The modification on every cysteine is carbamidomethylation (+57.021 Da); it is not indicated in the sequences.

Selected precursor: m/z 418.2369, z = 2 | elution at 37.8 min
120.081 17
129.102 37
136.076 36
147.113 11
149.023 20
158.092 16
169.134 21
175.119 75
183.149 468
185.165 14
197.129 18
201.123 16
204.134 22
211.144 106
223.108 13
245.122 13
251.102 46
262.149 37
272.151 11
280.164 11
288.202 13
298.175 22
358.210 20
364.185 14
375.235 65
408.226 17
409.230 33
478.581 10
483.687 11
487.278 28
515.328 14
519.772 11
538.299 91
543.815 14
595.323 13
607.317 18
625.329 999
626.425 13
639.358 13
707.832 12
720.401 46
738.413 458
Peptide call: PLSYLSR [firm]
Mods: none | Elemental formula: C38H62N10O11 | Theoretical neutral mass: 834.4600 Da | Explained intensity: 88% | Neutral mass: 834.459 Da | Residues the ladder does not order: none
Ions assigned:
ion	m/z
y1	175.12
y2	262.15
y3	375.24
y4	538.30
y5	625.33
y6	738.41
b2	211.14
b3	298.18
y1-NH3	158.09
y2-NH3	245.12
y3-NH3	358.21
y5-H2O	607.32
y6-H2O	720.40
b3-H2O	280.16
a2	183.15
p-H2O 2+	409.23
internal LS	201.12
internal SY-CO	223.11
internal SY	251.10
internal LSY	364.19
imm. Y	136.08

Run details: In terms of species, the sample is from Homo sapiens. Digested with trypsin. Ions fragmented via HCD.